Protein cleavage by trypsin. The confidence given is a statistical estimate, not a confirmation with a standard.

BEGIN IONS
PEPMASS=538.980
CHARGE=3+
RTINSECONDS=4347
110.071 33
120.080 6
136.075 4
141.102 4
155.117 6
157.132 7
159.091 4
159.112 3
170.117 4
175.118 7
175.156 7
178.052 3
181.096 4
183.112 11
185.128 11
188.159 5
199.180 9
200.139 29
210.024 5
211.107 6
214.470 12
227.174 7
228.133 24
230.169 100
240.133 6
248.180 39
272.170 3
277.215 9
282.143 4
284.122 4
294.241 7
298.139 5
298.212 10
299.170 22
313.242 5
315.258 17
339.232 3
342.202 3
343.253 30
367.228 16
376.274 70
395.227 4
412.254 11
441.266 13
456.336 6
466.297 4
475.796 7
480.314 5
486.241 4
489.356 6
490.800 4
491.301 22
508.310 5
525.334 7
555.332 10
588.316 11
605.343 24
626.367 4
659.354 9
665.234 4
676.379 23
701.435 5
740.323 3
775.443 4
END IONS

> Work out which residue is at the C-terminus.
Lysine, i.e. K.

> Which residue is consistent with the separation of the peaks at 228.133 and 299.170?
The interval measures 71.037 and matches alanine (A), residue mass 71.037.

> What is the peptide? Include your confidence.
NLALLLDSVANDK[TMT6plex]
Match confidence: high

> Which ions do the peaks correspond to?
a2 (200.139), b2-NH3 (211.107), b2 (228.133), intact tag (230.169), b3-NH3 (282.143), int LAL (298.212), b3 (299.170), int LLD (342.202), y1 (376.274), b4-NH3 (395.227), b4 (412.254), y2 (491.301), b5-NH3 (508.310), b5 (525.334), y3-NH3 (588.316), y3 (605.343), y4-NH3 (659.354), y4 (676.379), y5 (775.443)

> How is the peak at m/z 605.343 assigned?
That peak, m/z 605.343, is y3: the last 3 residues (NDK), charge 1+.